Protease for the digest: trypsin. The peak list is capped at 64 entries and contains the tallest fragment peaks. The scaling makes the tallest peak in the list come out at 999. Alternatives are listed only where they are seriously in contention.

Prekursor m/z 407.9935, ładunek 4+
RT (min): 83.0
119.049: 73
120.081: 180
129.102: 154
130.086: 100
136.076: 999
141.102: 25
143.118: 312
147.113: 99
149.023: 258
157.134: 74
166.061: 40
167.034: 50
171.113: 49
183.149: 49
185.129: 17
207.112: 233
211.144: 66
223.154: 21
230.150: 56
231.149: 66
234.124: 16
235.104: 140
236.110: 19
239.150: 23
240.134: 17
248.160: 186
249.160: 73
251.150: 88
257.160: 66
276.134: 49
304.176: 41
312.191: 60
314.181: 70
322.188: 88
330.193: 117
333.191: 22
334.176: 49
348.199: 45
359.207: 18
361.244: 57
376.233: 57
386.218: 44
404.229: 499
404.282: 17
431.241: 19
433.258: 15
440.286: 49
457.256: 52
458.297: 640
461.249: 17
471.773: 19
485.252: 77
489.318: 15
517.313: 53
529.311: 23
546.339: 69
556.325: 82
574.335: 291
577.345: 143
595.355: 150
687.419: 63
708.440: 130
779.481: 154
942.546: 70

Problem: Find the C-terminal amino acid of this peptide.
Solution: Lysine, K.

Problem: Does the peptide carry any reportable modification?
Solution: Nope.

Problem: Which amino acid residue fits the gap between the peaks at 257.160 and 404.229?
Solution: The peaks are 147.069 apart, matching phenylalanine (F) with residue mass 147.068.

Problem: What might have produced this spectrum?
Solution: KGAFLGIYAIHPLTK - 99%

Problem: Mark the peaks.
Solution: {"120.081": "b3-H2O++", "129.102": "y1-H2O", "130.086": "y1-NH3", "136.076": "immonium Y", "143.118": "int. LG-CO", "147.113": "y1", "157.134": "int. AI-CO", "171.113": "int. LG", "183.149": "int. PL-CO", "185.129": "int. AI", "211.144": "int. PL", "223.154": "int. IH-CO", "230.150": "y2-H2O", "239.150": "b3-H2O", "240.134": "b3-NH3", "248.160": "y2", "251.150": "int. IH", "257.160": "b3", "276.134": "int. GAF", "312.191": "int. PLT", "322.188": "int. AIH", "334.176": "int. GIY", "361.244": "y3", "376.233": "a4", "386.218": "b4-H2O", "404.229": "b4", "440.286": "y4-H2O", "458.297": "y4", "471.773": "y8++", "485.252": "int. YAIH", "489.318": "a5", "517.313": "b5", "546.339": "a6", "556.325": "b6-H2O", "574.335": "b6", "577.345": "y5-H2O", "595.355": "y5", "687.419": "b7", "708.440": "y6", "779.481": "y7", "942.546": "y8"}

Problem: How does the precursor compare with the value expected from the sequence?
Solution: m/z (calc) = 407.9935; error = -0.1 ppm.

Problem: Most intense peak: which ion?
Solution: You are looking at immonium Y at m/z 136.076, which corresponds to the immonium ion of tyrosine.

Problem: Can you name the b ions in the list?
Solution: b3, b4, b5, b6 and b7.